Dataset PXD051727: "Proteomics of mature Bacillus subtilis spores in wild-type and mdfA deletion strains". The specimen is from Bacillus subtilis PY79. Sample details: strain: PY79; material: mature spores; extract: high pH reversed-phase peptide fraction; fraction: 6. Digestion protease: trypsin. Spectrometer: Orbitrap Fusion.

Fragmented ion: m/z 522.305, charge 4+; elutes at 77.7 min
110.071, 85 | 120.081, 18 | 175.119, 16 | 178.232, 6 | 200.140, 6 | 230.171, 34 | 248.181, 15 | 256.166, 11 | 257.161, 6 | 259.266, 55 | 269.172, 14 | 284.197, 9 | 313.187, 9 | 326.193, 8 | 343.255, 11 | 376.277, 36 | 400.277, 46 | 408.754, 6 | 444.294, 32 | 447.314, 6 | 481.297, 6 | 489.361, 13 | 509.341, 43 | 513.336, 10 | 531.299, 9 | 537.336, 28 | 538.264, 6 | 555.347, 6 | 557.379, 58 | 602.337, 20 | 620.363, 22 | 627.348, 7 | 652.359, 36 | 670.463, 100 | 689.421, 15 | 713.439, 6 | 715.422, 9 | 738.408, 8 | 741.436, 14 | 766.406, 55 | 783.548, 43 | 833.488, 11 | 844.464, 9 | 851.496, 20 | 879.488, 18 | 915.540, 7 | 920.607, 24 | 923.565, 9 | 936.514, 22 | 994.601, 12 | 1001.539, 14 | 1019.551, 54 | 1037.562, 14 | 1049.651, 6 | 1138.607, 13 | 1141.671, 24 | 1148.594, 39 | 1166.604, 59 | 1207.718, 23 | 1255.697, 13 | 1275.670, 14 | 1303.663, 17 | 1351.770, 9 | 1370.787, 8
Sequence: (tmt)-LGHN(deam)NIGTEHILLGLVR
Confidence: uncertain
Next best: (tmt)-LGHNN(deam)IGTEHILLGLVR, uncertain
Too few site-determining ions to place the modification firmly.
Source protein: Negative regulator of genetic competence ClpC/MecB (clpC, P37571)
Matched peaks, taking the likeliest candidate:
175.119  y1
444.294  y4
557.379  y5
670.463  y6
783.548  y7
920.607  y8
1049.651  y9
1207.718  y11
343.255  b1
400.277  b2
537.336  b3
269.172  b3^2
652.359  b4
766.406  b5
879.488  b6
936.514  b7
1037.562  b8
1166.604  b9
1303.663  b10
257.161  y2-NH3
1019.551  b8-H2O
1148.594  b9-H2O
509.341  a3
738.408  a5
851.496  a6
1138.607  a9
1275.670  a10
284.197  int. LLG
110.071  Imm-H
230.171  cleaved tag